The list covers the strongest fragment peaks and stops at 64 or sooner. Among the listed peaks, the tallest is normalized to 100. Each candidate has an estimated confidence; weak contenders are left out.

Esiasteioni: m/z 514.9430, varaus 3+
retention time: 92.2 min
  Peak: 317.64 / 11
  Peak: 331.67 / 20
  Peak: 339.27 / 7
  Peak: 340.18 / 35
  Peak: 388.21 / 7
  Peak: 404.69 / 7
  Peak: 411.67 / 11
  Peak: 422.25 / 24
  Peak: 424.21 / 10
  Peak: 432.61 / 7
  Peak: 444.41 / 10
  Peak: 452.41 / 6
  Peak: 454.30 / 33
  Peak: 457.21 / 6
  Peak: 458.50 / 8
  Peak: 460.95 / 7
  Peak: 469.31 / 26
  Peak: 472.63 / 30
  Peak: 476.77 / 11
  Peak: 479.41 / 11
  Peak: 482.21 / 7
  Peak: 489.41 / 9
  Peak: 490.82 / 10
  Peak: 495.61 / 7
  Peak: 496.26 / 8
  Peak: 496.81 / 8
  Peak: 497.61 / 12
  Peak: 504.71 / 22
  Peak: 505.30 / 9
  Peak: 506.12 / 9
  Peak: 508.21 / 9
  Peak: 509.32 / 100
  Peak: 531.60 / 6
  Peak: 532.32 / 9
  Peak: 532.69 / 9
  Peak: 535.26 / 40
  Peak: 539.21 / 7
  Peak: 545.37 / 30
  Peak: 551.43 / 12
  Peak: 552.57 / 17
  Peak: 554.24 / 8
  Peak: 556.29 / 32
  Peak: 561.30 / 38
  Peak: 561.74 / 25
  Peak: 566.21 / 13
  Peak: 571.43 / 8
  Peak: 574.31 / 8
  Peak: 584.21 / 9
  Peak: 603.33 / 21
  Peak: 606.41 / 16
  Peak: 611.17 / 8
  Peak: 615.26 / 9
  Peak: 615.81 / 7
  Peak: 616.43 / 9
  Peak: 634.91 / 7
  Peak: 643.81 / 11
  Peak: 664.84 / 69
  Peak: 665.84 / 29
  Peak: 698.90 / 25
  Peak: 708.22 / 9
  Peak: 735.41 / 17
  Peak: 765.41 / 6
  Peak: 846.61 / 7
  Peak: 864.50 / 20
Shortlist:
  DPKPIQEEALFQK	99%
Elemental formula: C70H111N17O22
Monoisotopic mass: 1541.8090 Da
Mass error: -1.2 ppm
Bond coverage: 8 of 12
Precursor neutral mass: 1541.807 Da
Labelled peaks: y3 at 422.25, y4 at 535.26, y5 at 606.41, y6 at 735.41, y7 at 864.50, y8^2 at 496.81, b5 at 551.43, b6^2 at 340.18, b7^2 at 404.69, b8^2 at 469.31, b9^2 at 504.71, b10^2 at 561.30, b11^2 at 634.91, b12^2 at 698.90, precursor-H2O^3 at 509.32

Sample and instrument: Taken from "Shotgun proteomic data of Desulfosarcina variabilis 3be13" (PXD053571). Sample from Desulfosarcina variabilis str. Montpellier. The protease here was trypsin. Spectra were acquired on Bruker Daltonics amaZon series. Fragments were measured at unit resolution, so match them within 0.5 m/z.